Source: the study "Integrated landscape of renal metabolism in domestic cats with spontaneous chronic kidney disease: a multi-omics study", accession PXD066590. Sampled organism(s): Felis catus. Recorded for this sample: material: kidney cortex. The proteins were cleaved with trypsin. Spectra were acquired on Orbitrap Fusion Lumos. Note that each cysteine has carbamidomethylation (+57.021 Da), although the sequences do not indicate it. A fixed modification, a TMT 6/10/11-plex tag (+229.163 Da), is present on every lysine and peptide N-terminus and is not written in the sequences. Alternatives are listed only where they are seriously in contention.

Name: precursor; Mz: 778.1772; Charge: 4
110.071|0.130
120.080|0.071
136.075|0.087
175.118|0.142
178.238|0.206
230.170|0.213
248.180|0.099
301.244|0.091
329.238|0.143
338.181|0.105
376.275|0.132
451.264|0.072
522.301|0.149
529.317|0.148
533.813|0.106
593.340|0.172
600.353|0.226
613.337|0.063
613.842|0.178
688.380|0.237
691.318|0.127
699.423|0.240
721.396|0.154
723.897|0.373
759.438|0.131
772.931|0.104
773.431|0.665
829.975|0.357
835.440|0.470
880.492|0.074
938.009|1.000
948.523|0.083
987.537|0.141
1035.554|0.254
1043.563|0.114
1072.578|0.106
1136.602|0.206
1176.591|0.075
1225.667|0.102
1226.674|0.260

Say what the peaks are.
* 175.118 = y1
* 338.181 = y2
* 451.264 = y3
* 522.301 = y4
* 593.340 = y5
* 721.396 = y6
* 835.440 = y7
* 948.523 = y8
* 1035.554 = y9
* 1136.602 = y10
* 529.317 = b3
* 600.353 = b4
* 699.423 = b5
* 533.813 = b8^2+
* 688.380 = b11^2+
* 723.897 = b12^2+
* 773.431 = b13^2+
* 829.975 = b14^2+
* 880.492 = b15^2+
* 938.009 = b16^2+
* 987.537 = b17^2+
* 1072.578 = b19-H2O^2+
* 136.075 = Y immonium
* 230.170 = whole tag

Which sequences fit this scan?
EAVAVPNRPPDAVLTDVTSLNQAALYR (confidence 99%)

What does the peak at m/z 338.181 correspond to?
The ion y2 accounts for m/z 338.181: the last 2 residues (YR), charge 1+.

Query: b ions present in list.
b3, b4, b5, b8, b11, b12, b13, b14, b15, b16 and b17.